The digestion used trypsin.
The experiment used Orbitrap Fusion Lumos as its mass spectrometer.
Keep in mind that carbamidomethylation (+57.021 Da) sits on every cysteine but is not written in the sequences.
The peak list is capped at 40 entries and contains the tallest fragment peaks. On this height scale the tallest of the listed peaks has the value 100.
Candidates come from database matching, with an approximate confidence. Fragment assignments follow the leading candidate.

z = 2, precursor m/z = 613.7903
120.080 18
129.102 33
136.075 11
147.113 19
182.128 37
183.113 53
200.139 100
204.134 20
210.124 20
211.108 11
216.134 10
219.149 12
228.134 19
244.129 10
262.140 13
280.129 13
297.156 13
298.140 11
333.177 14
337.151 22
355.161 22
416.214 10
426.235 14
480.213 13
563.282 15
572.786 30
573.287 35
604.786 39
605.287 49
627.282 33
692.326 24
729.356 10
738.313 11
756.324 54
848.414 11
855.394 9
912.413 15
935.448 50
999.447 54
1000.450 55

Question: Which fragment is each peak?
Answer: y1 at 147.113 | y2 at 262.140 | y3 at 333.177 | y4 at 480.213 | y5 at 627.282 | y6 at 756.324 | y7 at 855.394 | y8 at 912.413 | y9 at 999.447 | b2 at 228.134 | y1-18 at 129.102 | y2-18 at 244.129 | y4-64 at 416.214 | y5-64 at 563.282 | y6-64 at 692.326 | y6-18 at 738.313 | y8-64 at 848.414 | y9-64 at 935.448 | b2-18 at 210.124 | b2-17 at 211.108 | b3-18 at 297.156 | b3-17 at 298.140 | b4-17 at 355.161 | b7-18 at 729.356 | a2 at 200.139 | precursor-18^2 at 604.786 | imm(F) at 120.080 | precursor-18^2 13C at 605.287 | y9 13C at 1000.450

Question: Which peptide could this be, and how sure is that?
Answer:
  QVSGVEFM[Oxidation]ADK: 0.99

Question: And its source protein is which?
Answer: Uncharacterized protein (CTM46_05545, A0A246EU86), residues 24 to 34; number of other genes with the same peptide: 8.

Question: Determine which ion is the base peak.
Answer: The annotation at m/z 200.139 is a2, which stands for the first 2 residues (QV), charge 1+, minus CO.